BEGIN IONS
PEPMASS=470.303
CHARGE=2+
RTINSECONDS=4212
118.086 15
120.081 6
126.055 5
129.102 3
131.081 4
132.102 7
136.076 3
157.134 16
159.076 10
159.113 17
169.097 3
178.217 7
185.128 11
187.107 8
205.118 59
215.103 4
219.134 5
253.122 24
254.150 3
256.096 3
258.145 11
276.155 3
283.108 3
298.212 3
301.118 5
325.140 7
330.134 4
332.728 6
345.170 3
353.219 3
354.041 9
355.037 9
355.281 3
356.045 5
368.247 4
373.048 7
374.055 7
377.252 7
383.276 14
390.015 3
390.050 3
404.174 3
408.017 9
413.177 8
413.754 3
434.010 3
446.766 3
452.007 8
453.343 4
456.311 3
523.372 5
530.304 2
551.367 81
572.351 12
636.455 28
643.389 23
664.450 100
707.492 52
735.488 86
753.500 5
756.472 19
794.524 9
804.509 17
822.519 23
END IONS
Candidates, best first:
1) RLLPALASV (confidence 0.99)
Modifications: none; Cleavages seen: 5 of 8; Protein: Aminoacylase-1 (ACY1, Q03154); Position in protein: 393-401; Species: Homo sapiens; Observed mass: 938.591 Da
Annotated peaks: 664.45 -> b6 | 735.49 -> b7 | 551.37 -> b5 | 205.12 -> y2 | 707.49 -> a7 | 636.46 -> a6 | 822.52 -> b8 | 804.51 -> b8-H2O | 118.09 -> y1 | 383.28 -> b3 | 258.15 -> y3-H2O | 159.08 -> internal AS | 794.52 -> a8 | 187.11 -> y2-H2O | 332.73 -> b6^2 | 523.37 -> a5 | 368.25 -> b7^2 | 131.08 -> internal AS-CO | 276.16 -> y3 | 353.22 -> internal PALA | 355.28 -> a3 | 169.10 -> internal PA
Looks chimeric with: ALLAGNLRI (2+), giving 132.10 -> y1 | 185.13 -> b2 | 298.21 -> b3 | 572.35 -> y5 | 643.39 -> y6 | 756.47 -> y7

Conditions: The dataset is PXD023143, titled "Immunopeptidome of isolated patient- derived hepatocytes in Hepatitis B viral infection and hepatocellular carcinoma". Organism: Homo sapiens. Sample conditions: extract: HLA-I bound peptides (immunoprecipitation). The peptides were measured without protease digestion. Setup: Orbitrap Fusion Lumos, HCD.